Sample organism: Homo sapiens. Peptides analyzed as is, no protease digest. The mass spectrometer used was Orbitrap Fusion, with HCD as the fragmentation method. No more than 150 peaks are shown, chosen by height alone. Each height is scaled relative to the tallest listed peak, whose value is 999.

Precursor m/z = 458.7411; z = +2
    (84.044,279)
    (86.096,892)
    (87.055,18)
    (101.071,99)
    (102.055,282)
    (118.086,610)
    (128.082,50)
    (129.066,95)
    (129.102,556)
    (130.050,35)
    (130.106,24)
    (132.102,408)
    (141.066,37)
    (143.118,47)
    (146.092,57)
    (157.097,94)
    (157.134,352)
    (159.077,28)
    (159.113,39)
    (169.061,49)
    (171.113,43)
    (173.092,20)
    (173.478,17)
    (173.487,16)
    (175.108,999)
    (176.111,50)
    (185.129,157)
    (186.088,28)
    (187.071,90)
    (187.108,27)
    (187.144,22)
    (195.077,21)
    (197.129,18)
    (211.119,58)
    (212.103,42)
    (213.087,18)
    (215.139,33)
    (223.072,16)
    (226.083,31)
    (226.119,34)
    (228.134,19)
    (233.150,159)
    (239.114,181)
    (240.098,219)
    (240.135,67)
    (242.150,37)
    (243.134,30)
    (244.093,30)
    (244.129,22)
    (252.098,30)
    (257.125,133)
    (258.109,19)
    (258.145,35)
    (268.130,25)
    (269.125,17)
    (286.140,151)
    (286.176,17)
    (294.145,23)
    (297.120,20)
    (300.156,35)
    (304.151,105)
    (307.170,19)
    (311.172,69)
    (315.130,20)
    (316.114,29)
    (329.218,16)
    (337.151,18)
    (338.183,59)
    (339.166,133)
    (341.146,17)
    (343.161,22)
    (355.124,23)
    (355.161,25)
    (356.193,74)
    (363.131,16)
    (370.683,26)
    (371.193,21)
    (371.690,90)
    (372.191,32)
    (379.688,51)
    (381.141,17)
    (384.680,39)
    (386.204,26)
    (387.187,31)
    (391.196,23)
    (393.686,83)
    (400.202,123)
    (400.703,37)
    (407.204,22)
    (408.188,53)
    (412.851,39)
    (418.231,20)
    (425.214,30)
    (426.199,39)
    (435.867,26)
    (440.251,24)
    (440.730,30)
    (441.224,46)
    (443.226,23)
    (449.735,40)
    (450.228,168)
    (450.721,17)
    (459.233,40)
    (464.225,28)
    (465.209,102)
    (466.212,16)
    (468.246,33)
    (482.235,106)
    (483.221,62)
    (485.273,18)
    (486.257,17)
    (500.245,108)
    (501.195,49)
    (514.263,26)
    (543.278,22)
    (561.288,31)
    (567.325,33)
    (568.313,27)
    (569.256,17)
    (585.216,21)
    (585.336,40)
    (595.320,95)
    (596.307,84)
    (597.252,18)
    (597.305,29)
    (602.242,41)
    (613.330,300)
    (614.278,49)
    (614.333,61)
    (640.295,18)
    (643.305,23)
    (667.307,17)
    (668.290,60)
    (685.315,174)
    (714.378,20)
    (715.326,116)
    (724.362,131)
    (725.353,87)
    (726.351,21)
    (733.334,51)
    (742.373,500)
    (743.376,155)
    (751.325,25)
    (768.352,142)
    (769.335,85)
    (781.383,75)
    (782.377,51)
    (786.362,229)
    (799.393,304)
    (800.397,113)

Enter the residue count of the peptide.
Residues: 9.

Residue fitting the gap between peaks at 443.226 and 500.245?
The gap amounts to 57.019; the matching residue is glycine (G) at residue mass 57.021.

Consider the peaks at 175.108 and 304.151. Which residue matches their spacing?
Delta = 129.043; match: glutamate (E) (residue mass 129.043).

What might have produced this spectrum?
QQVSGLEGV
Confidence: 0.99

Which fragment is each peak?
118.086: y1, 175.108: y2, 304.151: y3, 561.288: y6, 257.125: b2, 356.193: b3, 443.226: b4, 500.245: b5, 613.330: b6, 742.373: b7, 799.393: b8, 157.097: y2-H2O, 286.140: y3-H2O, 543.278: y6-H2O, 239.114: b2-H2O, 240.098: b2-NH3, 338.183: b3-H2O, 339.166: b3-NH3, 425.214: b4-H2O, 426.199: b4-NH3, 482.235: b5-H2O, 483.221: b5-NH3, 595.320: b6-H2O, 596.307: b6-NH3, 724.362: b7-H2O, 725.353: b7-NH3, 781.383: b8-H2O, 101.071: a1, 585.336: a6, 714.378: a7, 449.735: p-H2O^2, 450.228: p-NH3^2, 143.118: GL-CO internal, 159.077: EG-CO internal, 159.113: VS-CO internal, 169.061: EG-H2O internal, 171.113: GL internal, 187.071: EG internal, 187.108: VS internal, 215.139: LE-CO internal, 226.119: VSG-H2O internal, 228.134: QV internal, 240.135: SGL-H2O internal, 243.134: LE internal, 244.129: VSG internal, 258.145: SGL internal, 300.156: GLE internal, 372.191: QVSG internal, 387.187: SGLE internal, 84.044: imm(E-H2O), 86.096: imm(L/I), 102.055: imm(E), 176.111: y2 M+1, 597.305: b6-NH3 M+1, 614.333: b6 M+1, 726.351: b7-NH3 M+1, 743.376: b7 M+1, 800.397: b8 M+1
Likely also present: ALGEENATL (2+, m/z 459.23): 132.102: y1, 185.129: b2, 233.150: y2, 242.150: b3, 371.193: b4, 418.231: y4, 614.278: b6, 685.315: b7, 733.334: y7, 786.362: b8